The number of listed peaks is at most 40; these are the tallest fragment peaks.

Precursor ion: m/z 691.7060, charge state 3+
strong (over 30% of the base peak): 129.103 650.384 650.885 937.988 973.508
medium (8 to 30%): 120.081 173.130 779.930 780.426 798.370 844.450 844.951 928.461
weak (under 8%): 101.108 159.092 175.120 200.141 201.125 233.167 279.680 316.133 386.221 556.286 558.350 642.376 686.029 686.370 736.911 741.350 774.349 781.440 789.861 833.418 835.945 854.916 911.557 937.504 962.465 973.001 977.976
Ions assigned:
* 101.108 = a_1+
* 120.081 = immonium F
* 159.092 = immonium W
* 175.120 = y_1+
* 200.141 = b_2+
* 279.680 = y_4++
* 386.221 = b_3+
* 558.350 = y_4+
* 650.384 = y_11++
* 650.885 = y_11++ isotope
* 686.029 = prec-NH3+++
* 686.370 = prec-NH3+++ isotope
* 774.349 = b_7+
* 779.930 = y_14++
* 835.945 = y_15-NH3++
* 844.450 = y_15++
* 973.001 = y_17++
Proposed peptide: KAWESGDPGIVFLDRINR 0.90
Modified residues: none
Error: +7.6 ppm
Cleavages seen: 7 of 17
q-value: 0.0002
From protein: Ribonucleoside-diphosphate reductase (C3Y92_19175, A0A4P6HQG1)
Residues: 232-249
Measured neutral mass: 2072.096 Da

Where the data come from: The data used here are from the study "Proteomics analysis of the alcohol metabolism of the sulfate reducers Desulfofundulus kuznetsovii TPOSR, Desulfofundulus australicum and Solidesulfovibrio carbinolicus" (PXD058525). Proteolytic enzyme: trypsin. Recorded with HCD fragmentation (instrument: Orbitrap Exploris 480).